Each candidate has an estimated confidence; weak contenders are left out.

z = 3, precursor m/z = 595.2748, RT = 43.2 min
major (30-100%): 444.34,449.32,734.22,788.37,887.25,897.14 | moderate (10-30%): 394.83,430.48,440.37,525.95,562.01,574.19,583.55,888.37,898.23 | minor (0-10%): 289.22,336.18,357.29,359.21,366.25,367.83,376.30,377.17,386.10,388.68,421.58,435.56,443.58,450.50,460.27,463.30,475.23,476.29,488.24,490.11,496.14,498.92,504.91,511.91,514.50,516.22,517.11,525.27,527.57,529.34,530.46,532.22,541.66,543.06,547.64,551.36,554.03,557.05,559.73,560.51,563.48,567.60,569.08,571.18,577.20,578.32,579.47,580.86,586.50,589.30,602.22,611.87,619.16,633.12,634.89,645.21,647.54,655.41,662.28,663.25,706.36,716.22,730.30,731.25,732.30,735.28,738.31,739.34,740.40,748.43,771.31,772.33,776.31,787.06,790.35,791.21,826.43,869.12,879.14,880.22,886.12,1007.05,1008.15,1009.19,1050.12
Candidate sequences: {"[+229.1629]-EENEGVYN[+0.9840]GSWGGR": "90%"}
Modifications: a TMT 6/10/11-plex tag on the N-terminus and deamidation on N8
Share of listed intensity explained: 67%
Cleavages seen: 7 of 13
Source protein: Alpha-aminoadipic semialdehyde dehydrogenase (ALDH7A1, P49419)
Location: 49-62
Species: Homo sapiens
Precursor neutral mass: 1782.803 Da
Annotated peaks: 394.83 is b5++, 440.37 is y8-H2O++, 444.34 is b6++, 449.32 is y8++, 475.23 is y4, 476.29 is y4 M+1, 525.95 is b7++, 562.01 is y5, 574.19 is a3 or b8-H2O++, 583.55 is b8++, 619.16 is y6, 731.25 is b4, 732.30 is b4 M+1, 734.22 is y7, 735.28 is y7 M+1, 788.37 is b5, 887.25 is b6, 888.37 is b6 M+1, 897.14 is y8, 898.23 is y8 M+1

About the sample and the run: Species sampled: Homo sapiens. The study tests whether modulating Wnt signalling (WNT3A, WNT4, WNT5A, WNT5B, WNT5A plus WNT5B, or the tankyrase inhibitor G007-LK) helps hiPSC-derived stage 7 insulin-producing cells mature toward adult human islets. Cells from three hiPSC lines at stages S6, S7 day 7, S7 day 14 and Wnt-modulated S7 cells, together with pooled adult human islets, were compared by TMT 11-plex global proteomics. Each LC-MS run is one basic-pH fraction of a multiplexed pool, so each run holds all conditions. Recorded for this sample: run type: fraction series; material: hiPSC-derived pancreatic endocrine cells and adult pancreatic islets (mixed in TMT pool); extract: basic pH reversed-phase peptide fraction. Peptides were generated by digestion with trypsin. Instrument: Orbitrap Fusion, CID. MS2 resolution: low (0.5 m/z tolerance).